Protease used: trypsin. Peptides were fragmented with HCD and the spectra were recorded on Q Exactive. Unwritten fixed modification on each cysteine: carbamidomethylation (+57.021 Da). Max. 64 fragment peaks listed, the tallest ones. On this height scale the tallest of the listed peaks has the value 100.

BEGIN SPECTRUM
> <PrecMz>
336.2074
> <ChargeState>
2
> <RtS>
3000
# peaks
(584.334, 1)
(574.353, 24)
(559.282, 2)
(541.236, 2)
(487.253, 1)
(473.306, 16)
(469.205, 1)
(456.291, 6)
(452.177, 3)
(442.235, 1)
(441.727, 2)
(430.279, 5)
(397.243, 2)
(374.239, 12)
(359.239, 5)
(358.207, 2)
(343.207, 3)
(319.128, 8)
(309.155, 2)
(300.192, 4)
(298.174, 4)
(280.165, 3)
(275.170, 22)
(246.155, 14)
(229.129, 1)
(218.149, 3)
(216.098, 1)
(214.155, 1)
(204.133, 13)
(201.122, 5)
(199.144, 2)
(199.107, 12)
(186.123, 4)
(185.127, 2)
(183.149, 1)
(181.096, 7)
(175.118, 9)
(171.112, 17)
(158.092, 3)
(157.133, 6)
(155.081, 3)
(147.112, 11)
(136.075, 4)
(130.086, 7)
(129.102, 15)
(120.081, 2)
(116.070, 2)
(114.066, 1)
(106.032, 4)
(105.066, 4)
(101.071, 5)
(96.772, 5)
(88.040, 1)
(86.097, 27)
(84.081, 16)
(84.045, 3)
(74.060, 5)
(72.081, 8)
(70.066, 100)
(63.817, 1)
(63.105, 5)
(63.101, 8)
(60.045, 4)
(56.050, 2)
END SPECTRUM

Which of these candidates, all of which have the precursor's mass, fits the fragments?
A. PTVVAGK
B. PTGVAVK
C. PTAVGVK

(A)
The matched b and y ions number 9 for A, 4 for B and 4 for C.

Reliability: high
Matched peaks: 70.066 immonium P; 72.081 immonium V; 74.060 immonium T; 84.081 immonium K-NH3; 129.102 y1-H2O; 130.086 y1-NH3; 147.112 y1; 171.112 a2; 181.096 b2-H2O; 186.123 y2-H2O; 199.107 b2; 199.144 int(VV); 201.122 int(TV); 204.133 y2; 275.170 y3; 280.165 b3-H2O; 298.174 b3; 300.192 int(TVV); 374.239 y4; 397.243 b4; 473.306 y5; 574.353 y6